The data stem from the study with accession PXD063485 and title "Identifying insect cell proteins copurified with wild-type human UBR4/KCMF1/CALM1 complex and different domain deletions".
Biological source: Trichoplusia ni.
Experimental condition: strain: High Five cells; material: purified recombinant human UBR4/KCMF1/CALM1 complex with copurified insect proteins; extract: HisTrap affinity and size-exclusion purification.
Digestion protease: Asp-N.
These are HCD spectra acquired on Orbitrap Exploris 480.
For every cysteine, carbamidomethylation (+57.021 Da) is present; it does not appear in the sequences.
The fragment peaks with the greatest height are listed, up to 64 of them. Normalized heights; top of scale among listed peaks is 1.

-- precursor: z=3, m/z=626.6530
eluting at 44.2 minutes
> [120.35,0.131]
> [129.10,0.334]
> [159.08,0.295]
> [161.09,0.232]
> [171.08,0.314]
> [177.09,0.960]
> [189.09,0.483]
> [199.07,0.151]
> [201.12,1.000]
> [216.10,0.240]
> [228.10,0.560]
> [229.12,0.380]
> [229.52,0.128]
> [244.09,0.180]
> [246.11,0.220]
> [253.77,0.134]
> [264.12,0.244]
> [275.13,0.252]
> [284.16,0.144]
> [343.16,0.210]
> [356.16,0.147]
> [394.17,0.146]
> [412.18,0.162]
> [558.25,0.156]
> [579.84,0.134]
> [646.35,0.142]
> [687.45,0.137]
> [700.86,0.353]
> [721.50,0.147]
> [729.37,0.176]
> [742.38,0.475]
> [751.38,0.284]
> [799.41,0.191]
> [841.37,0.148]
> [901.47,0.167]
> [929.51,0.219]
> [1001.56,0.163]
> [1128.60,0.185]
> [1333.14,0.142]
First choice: DLNETKKAEVGSQTLSTG (0.90)
PTMs: none; Chemical formula: C77H132N22O32; Calculated monoisotopic mass: 1876.9378 Da; Backbone bonds with an ion: 7 of 17; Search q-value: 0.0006; Order not shown by the fragments: D1-L2, E4-V10, G11-Q13, T17-G18
Peak identities: 177.09 y2, 264.12 y3, 229.12 b2, 343.16 b3, 1128.60 b10, 700.86 b13^2, 751.38 b14^2, 159.08 y2-H2O, 246.11 y3-H2O, 742.38 b14-H2O^2, 799.41 b15-NH3^2, 201.12 a2, 161.09 int ST-CO, 171.08 int ST-H2O, 189.09 int ST, 216.10 int SQ, 244.09 int NE